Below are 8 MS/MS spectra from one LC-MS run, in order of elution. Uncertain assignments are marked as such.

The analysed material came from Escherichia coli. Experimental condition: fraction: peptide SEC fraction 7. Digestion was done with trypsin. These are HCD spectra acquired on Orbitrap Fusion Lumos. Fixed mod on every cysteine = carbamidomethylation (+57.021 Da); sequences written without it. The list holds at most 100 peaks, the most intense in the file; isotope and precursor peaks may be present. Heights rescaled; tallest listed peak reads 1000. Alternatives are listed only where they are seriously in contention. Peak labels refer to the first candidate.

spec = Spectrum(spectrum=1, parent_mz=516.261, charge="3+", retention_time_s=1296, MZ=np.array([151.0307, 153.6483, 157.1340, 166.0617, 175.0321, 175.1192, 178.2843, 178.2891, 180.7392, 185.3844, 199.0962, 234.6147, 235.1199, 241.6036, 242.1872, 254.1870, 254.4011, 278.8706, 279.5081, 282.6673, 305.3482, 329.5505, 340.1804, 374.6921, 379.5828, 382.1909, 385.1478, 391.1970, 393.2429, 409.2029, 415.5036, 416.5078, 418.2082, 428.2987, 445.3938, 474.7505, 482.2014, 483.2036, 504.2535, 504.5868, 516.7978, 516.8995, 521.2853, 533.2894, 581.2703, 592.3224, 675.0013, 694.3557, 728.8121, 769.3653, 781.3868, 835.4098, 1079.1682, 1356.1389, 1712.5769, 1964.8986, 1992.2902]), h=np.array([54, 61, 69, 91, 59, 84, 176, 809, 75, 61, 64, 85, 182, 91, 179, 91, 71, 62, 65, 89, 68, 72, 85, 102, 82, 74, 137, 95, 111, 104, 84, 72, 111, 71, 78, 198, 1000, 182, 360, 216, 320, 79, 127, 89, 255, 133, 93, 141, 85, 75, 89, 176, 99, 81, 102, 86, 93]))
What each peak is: 385.1478 (y3), 482.2014 (y4), 241.6036 (y4++), 581.2703 (y5), 694.3557 (y6), 781.3868 (y7), 391.1970 (y7++), 521.2853 (b5), 592.3224 (b6), 340.1804 (b7++), 533.2894 (b11++), 382.1909 (y7-H2O++), 504.2535 (b5-NH3), 374.6921 (b8-H2O++), 835.4098 (b9-H2O), 418.2082 (b9-H2O++), 474.7505 (b10-H2O++), 235.1199 (internal PH), 483.2036 (y4 isotope)
Best candidate: GHQVVASSSLVPHND
Match probability: 99%
Neutral mass: 1545.761 Da

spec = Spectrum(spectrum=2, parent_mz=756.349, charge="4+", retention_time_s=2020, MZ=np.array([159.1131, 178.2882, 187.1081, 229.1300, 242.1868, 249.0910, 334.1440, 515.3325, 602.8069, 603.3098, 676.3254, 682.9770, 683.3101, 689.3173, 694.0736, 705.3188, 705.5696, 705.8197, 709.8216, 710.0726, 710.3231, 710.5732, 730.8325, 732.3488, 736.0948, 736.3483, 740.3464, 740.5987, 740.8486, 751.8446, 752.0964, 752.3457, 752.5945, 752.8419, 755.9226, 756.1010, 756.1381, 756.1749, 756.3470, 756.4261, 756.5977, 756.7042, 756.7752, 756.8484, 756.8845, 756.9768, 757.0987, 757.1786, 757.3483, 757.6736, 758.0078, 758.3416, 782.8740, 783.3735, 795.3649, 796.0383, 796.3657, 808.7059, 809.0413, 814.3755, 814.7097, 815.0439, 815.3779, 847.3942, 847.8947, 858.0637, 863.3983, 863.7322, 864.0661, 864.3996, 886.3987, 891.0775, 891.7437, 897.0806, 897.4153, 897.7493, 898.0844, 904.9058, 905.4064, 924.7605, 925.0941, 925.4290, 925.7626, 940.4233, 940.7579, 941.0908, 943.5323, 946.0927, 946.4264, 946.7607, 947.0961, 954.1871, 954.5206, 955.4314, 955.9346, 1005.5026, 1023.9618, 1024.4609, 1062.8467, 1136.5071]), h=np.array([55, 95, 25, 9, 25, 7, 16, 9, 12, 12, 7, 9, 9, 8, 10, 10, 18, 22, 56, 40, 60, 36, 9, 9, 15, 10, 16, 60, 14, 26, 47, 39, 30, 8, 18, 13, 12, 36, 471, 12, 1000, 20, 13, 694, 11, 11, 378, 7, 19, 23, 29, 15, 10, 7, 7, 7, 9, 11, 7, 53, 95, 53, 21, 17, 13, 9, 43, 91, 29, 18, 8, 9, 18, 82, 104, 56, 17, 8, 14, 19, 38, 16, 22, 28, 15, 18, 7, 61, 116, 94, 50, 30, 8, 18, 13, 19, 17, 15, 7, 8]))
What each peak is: 515.3325 (y5), 602.8069 (y10++), 732.3488 (y13++), 782.8740 (y14++), 847.3942 (y15++), 904.9058 (y16++), 955.4314 (y17++), 1023.9618 (y18++), 682.9770 (y18+++), 795.3649 (y21+++), 814.3755 (y22+++), 863.3983 (y23+++), 897.0806 (y24+++), 946.0927 (y25+++), 709.8216 (y25++++), 187.1081 (b2), 334.1440 (b3), 229.1300 (y2-NH3), 946.4264 (y17-H2O++), 159.1131 (a2), 740.3464 (prec-CH4SO++++), 751.8446 (prec-H2O++++), 752.0964 (prec-NH3++++), 756.3470 (prec++++), 603.3098 (y10++ isotope), 683.3101 (y18+++ isotope), 710.0726 (y25++++ isotope), 710.3231 (y25++++ 2nd isotope), 710.5732 (y25++++ 3rd isotope), 752.3457 (prec-NH3++++ isotope), 752.5945 (prec-NH3++++ 2nd isotope), 752.8419 (prec-NH3++++ 3rd isotope), 756.5977 (prec++++ isotope), 756.8484 (prec++++ 2nd isotope), 757.0987 (prec++++ 3rd isotope), 783.3735 (y14++ isotope), 814.7097 (y22+++ isotope), 815.0439 (y22+++ 2nd isotope), 815.3779 (y22+++ 3rd isotope), 847.8947 (y15++ isotope), 863.7322 (y23+++ isotope), 864.0661 (y23+++ 2nd isotope), 864.3996 (y23+++ 3rd isotope), 897.4153 (y24+++ isotope), 897.7493 (y24+++ 2nd isotope), 898.0844 (y24+++ 3rd isotope), 905.4064 (y16++ isotope), 955.9346 (y17++ isotope), 1024.4609 (y18++ isotope)
Best candidate: SVM[+15.9949]TFGISHHTDETGSDAW[+31.9898]REDGLVAR
Match probability: 80%
Close rivals: something unlisted (20%)
Neutral mass: 3021.367 Da

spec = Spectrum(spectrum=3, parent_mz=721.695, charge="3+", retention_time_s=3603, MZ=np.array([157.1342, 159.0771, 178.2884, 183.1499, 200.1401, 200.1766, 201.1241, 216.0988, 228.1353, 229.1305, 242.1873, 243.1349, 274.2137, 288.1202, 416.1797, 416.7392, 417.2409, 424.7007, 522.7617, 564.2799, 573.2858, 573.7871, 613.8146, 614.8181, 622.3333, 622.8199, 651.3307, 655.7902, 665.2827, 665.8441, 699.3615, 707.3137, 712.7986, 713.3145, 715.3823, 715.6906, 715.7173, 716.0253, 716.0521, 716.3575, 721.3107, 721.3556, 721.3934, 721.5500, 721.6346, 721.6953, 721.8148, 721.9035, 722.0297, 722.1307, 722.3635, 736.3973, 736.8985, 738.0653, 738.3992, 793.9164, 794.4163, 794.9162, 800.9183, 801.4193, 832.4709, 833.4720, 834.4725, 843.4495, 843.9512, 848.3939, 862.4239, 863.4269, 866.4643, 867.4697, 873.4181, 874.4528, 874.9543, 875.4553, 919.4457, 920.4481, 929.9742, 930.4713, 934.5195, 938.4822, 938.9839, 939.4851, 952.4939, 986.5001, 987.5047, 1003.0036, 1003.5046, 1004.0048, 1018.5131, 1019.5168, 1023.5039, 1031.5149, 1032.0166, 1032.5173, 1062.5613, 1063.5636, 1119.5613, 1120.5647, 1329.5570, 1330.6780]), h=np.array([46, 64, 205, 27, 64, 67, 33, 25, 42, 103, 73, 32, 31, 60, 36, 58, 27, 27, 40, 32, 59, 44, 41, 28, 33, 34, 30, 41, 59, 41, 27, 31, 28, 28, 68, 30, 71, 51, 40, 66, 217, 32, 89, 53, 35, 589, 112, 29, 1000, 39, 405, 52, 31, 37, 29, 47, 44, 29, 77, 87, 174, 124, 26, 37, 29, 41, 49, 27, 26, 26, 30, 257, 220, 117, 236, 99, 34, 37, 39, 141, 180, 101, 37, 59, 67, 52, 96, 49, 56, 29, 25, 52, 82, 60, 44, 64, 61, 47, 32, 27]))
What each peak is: nothing assigned
Best candidate: none found
Neutral mass: 2162.063 Da

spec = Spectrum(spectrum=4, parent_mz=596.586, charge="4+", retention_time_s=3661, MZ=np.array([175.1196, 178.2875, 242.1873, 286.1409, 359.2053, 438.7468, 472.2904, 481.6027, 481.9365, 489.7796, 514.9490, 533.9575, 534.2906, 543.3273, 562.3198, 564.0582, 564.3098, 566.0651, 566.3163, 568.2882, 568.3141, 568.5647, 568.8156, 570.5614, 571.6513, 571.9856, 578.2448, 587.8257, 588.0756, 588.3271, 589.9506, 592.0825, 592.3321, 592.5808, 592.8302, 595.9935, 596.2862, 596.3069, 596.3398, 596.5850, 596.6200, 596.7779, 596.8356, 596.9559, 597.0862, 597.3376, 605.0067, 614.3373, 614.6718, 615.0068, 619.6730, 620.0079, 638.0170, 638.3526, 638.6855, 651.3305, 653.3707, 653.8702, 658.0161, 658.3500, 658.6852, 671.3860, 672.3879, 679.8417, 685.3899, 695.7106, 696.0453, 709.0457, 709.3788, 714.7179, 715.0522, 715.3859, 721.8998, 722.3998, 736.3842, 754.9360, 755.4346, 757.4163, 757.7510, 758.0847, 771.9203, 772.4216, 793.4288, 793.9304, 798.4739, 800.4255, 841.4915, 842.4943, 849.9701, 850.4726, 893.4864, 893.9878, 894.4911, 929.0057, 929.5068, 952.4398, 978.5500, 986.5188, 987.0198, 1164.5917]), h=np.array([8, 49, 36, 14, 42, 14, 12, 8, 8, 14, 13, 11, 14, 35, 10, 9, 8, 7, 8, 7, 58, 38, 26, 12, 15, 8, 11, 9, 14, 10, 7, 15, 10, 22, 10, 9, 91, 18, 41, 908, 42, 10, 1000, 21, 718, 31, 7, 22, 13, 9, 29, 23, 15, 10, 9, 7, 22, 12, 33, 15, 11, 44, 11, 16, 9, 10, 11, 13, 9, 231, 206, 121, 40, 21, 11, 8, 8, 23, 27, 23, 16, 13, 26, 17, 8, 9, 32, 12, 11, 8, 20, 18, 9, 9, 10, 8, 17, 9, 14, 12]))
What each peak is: 175.1196 (y1), 359.2053 (y3), 472.2904 (y4), 543.3273 (y5), 671.3860 (y6), 841.4915 (y8), 978.5500 (y9), 489.7796 (y9++), 653.3707 (y12++), 721.8998 (y13++), 481.6027 (y13+++), 793.4288 (y14++), 849.9701 (y15++), 893.4864 (y16++), 929.0057 (y17++), 619.6730 (y17+++), 986.5188 (y18++), 658.0161 (y18+++), 695.7106 (y19+++), 714.7179 (y20+++), 757.4163 (y21+++), 568.3141 (y21++++), 242.1873 (b2), 685.3899 (b7), 798.4739 (b8), 771.9203 (b14++), 514.9490 (b14+++), 800.4255 (b15++), 533.9575 (b15+++), 571.6513 (b16+++), 614.3373 (b17+++), 638.0170 (b18+++), 592.0825 (prec-H2O++++), 592.3321 (prec-NH3++++), 596.5850 (prec++++), 286.1409 (internal GLD), 481.9365 (y13+++ isotope), 534.2906 (b15+++ isotope), 568.5647 (y21++++ isotope), 568.8156 (y21++++ 2nd isotope), 571.9856 (b16+++ isotope), 592.5808 (prec-NH3++++ isotope), 592.8302 (prec-NH3++++ 2nd isotope), 596.8356 (prec++++ isotope), 597.0862 (prec++++ 2nd isotope), 597.3376 (prec++++ 3rd isotope), 614.6718 (b17+++ isotope), 615.0068 (b17+++ 2nd isotope), 620.0079 (y17+++ isotope), 638.3526 (b18+++ isotope), 638.6855 (b18+++ 2nd isotope), 653.8702 (y12++ isotope), 658.3500 (y18+++ isotope), 658.6852 (y18+++ 2nd isotope), 672.3879 (y6 isotope), 696.0453 (y19+++ isotope), 715.0522 (y20+++ isotope), 715.3859 (y20+++ 2nd isotope), 722.3998 (y13++ isotope), 757.7510 (y21+++ isotope), 758.0847 (y21+++ 2nd isotope), 772.4216 (b14++ isotope), 793.9304 (y14++ isotope), 842.4943 (y8 isotope), 850.4726 (y15++ isotope), 893.9878 (y16++ isotope), 894.4911 (y16++ 2nd isotope), 929.5068 (y17++ isotope), 987.0198 (y18++ isotope)
Best candidate: LKGLDASIE[+14.0157]HDIVHGLQALPSR
Match probability: 90%
Neutral mass: 2382.315 Da

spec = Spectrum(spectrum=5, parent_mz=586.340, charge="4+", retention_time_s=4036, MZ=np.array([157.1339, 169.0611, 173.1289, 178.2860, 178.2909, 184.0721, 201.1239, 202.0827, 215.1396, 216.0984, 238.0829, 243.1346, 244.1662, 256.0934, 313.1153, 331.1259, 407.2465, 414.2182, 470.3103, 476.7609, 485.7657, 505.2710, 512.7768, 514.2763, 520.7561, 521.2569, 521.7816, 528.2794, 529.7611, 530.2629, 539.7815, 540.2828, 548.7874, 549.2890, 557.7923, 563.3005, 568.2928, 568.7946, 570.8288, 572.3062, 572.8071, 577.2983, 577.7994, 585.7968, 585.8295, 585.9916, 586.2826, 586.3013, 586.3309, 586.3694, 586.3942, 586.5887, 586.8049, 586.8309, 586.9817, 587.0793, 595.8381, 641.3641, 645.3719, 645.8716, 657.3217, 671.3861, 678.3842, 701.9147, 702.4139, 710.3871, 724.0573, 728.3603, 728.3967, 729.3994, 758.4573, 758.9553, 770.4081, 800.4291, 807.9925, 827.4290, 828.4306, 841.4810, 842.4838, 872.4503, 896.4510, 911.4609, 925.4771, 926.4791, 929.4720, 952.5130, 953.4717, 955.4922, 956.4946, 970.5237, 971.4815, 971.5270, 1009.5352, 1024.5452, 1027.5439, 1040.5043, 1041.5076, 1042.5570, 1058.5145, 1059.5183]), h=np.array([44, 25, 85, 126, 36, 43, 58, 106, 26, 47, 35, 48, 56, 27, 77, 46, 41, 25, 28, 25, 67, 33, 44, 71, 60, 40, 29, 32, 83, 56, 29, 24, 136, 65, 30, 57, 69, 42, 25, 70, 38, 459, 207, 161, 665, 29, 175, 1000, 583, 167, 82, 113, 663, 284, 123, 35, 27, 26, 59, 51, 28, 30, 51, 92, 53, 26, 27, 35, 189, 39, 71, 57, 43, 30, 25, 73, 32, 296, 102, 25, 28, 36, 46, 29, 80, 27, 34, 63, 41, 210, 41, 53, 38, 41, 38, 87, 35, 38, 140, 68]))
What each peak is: 595.8381 (y11++), 645.3719 (y12++), 701.9147 (y13++), 758.4573 (y14++), 807.9925 (y15++), 657.3217 (b6), 728.3603 (b7), 827.4290 (b8), 414.2182 (b8++), 201.1239 (a2), 645.8716 (y12++ isotope), 702.4139 (y13++ isotope), 758.9553 (y14++ isotope), 828.4306 (b8 isotope)
Best candidate: LDKNDAAVLLVDHQAGLLS[-18.0106]LVR
Match probability: 20%
Close rivals: LDKNDAAVLLVD[-18.0106]HQAGLLSLVR (15%); something unlisted (65%)
The peaks do not settle the modification site.
Neutral mass: 2341.331 Da

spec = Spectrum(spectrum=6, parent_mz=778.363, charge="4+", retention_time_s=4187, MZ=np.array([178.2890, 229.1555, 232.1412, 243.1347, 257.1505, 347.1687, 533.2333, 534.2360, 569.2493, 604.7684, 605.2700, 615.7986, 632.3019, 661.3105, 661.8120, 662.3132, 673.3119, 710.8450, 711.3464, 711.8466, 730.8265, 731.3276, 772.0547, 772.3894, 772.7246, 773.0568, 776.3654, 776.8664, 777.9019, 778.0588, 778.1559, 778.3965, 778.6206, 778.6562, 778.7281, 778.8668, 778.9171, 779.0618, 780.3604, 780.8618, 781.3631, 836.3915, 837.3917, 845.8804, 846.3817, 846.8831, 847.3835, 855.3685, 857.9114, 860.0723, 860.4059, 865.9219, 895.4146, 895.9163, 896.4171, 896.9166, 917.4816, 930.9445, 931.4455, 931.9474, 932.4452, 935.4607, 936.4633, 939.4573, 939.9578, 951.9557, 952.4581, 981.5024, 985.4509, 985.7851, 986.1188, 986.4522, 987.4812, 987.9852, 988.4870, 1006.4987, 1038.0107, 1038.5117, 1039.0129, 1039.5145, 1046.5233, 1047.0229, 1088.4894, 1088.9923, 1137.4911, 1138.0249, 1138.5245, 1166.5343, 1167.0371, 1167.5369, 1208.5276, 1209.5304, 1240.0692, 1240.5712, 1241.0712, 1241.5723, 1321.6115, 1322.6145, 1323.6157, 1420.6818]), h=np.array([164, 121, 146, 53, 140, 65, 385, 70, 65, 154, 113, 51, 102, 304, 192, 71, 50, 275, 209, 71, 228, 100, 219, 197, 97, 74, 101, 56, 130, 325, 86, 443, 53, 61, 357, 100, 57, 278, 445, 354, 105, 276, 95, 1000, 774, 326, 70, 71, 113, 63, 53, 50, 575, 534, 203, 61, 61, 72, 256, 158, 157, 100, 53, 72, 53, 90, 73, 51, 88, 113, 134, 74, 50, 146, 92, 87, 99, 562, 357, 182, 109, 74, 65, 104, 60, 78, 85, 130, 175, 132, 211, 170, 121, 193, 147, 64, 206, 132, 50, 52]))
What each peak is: 232.1412 (y2), 347.1687 (y3), 533.2333 (y5), 632.3019 (y6), 836.3915 (y8), 935.4607 (y9), 1006.4987 (y10), 615.7986 (y12++), 673.3119 (y13++), 730.8265 (y14++), 780.3604 (y15++), 845.8804 (y16++), 895.4146 (y17++), 951.9557 (y18++), 987.4812 (y19++), 985.4509 (y27+++), 1137.4911 (b10), 569.2493 (b10++), 1208.5276 (b11), 604.7684 (b11++), 1321.6115 (b12), 661.3105 (b12++), 1420.6818 (b13), 710.8450 (b13++), 776.3654 (b14++), 1088.4894 (b20++), 1138.0249 (b21++), 1166.5343 (b22++), 1240.0692 (b23++), 860.0723 (b24+++), 534.2360 (y5 isotope), 605.2700 (b11++ isotope), 661.8120 (b12++ isotope), 662.3132 (b12++ 2nd isotope), 711.3464 (b13++ isotope), 711.8466 (b13++ 2nd isotope), 731.3276 (y14++ isotope), 776.8664 (b14++ isotope), 780.8618 (y15++ isotope), 781.3631 (y15++ 2nd isotope), 837.3917 (y8 isotope), 846.3817 (y16++ isotope), 846.8831 (y16++ 2nd isotope), 847.3835 (y16++ 3rd isotope), 860.4059 (b24+++ isotope), 895.9163 (y17++ isotope), 896.4171 (y17++ 2nd isotope), 896.9166 (y17++ 3rd isotope), 936.4633 (y9 isotope), 952.4581 (y18++ isotope), 985.7851 (y27+++ isotope), 986.1188 (y27+++ 2nd isotope), 986.4522 (y27+++ 3rd isotope), 1088.9923 (b20++ isotope), 1138.5245 (b21++ isotope), 1167.0371 (b22++ isotope), 1167.5369 (b22++ 2nd isotope), 1209.5304 (b11 isotope), 1240.5712 (b23++ isotope), 1241.0712 (b23++ 2nd isotope), 1241.5723 (b23++ 3rd isotope), 1322.6145 (b12 isotope), 1323.6157 (b12 2nd isotope)
Best candidate: GVCDLADKYDALVMVDDSHAVGFVGEN[+0.9840]GR
Match probability: 99%
Neutral mass: 3109.423 Da

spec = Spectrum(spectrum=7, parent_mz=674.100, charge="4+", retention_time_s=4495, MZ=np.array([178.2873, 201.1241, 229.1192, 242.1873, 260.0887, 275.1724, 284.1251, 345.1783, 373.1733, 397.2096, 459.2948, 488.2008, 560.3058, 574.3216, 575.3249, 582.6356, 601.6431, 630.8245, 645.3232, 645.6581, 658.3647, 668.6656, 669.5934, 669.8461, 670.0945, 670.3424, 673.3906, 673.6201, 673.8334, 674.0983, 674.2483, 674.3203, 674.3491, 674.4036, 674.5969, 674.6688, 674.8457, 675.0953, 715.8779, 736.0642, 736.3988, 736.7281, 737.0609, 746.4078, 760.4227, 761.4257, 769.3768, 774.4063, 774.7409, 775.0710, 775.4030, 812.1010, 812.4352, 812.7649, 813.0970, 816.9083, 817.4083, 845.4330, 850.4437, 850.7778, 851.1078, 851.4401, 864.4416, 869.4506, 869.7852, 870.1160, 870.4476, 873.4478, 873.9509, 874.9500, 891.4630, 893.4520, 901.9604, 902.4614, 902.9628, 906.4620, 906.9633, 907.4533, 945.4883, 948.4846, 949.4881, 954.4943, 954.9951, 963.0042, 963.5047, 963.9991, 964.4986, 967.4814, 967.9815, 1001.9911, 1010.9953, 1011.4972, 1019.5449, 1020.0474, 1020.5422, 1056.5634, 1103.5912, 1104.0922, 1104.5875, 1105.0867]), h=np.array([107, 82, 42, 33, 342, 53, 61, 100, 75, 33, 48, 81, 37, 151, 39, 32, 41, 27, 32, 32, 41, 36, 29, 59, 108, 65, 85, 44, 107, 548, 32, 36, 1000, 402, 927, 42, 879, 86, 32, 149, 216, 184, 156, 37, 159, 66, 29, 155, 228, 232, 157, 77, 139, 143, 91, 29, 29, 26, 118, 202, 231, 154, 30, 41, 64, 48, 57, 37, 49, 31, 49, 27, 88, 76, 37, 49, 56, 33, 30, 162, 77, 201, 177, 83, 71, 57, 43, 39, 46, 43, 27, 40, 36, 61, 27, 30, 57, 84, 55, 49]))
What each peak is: nothing assigned
Best candidate: no peptide assigned
Neutral mass: 2692.371 Da

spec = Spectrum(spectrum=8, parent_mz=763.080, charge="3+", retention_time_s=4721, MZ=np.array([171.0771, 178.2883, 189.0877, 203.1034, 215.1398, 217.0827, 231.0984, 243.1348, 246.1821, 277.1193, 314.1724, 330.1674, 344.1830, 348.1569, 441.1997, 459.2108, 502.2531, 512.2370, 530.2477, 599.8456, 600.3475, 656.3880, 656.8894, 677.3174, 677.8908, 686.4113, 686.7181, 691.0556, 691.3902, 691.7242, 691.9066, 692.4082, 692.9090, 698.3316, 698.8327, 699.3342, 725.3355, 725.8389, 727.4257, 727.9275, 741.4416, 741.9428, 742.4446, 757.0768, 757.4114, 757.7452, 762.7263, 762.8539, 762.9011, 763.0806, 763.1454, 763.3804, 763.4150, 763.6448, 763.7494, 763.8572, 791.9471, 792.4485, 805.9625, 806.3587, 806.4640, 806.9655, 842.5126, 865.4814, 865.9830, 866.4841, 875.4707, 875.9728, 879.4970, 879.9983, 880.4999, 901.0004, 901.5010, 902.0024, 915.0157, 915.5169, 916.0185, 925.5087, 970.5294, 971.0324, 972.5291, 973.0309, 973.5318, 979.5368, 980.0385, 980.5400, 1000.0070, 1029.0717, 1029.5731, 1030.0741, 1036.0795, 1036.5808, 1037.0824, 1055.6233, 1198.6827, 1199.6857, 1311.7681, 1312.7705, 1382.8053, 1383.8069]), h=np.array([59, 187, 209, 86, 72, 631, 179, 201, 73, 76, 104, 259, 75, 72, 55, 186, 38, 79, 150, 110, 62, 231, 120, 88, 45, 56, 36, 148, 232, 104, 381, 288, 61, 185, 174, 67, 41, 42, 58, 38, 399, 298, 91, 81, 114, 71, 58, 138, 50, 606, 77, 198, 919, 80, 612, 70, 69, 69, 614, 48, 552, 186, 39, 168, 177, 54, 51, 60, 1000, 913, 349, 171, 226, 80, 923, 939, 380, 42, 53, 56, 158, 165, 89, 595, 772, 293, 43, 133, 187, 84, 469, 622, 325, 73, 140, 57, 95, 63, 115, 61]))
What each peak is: 246.1821 (y2), 686.4113 (y6), 842.5126 (y7), 1055.6233 (y9), 1198.6827 (y10), 599.8456 (y10++), 1311.7681 (y11), 656.3880 (y11++), 1382.8053 (y12), 691.9066 (y12++), 741.4416 (y13++), 805.9625 (y14++), 879.4970 (y15++), 915.0157 (y16++), 979.5368 (y17++), 1036.0795 (y18++), 691.0556 (y18+++), 217.0827 (b2), 330.1674 (b3), 459.2108 (b4), 530.2477 (b5), 677.3174 (b6), 806.3587 (b7), 970.5294 (y17-H2O++), 441.1997 (b4-H2O), 512.2370 (b5-H2O), 189.0877 (a2), 502.2531 (a5), 757.0768 (prec-H2O+++), 763.0806 (prec+++), 215.1398 (internal EL-CO), 243.1348 (internal EL), 277.1193 (internal FE), 314.1724 (internal LEA), 344.1830 (internal TVE[+14.0157]), 348.1569 (internal EAF), 600.3475 (y10++ isotope), 656.8894 (y11++ isotope), 691.3902 (y18+++ isotope), 691.7242 (y18+++ 2nd isotope), 692.4082 (y12++ isotope), 692.9090 (y12++ 2nd isotope), 741.9428 (y13++ isotope), 742.4446 (y13++ 2nd isotope), 757.4114 (prec-H2O+++ isotope), 757.7452 (prec-H2O+++ 2nd isotope), 763.4150 (prec+++ isotope), 763.7494 (prec+++ 2nd isotope), 806.4640 (y14++ isotope), 806.9655 (y14++ 2nd isotope), 879.9983 (y15++ isotope), 880.4999 (y15++ 2nd isotope), 915.5169 (y16++ isotope), 916.0185 (y16++ 2nd isotope), 971.0324 (y17-H2O++ isotope), 980.0385 (y17++ isotope), 980.5400 (y17++ 2nd isotope), 1036.5808 (y18++ isotope), 1037.0824 (y18++ 2nd isotope), 1199.6857 (y10 isotope), 1312.7705 (y11 isotope), 1383.8069 (y12 isotope)
Best candidate: SELEAFEVALE[+14.0157]NVRPTVE[+14.0157]VK
Match probability: 90%
Neutral mass: 2286.218 Da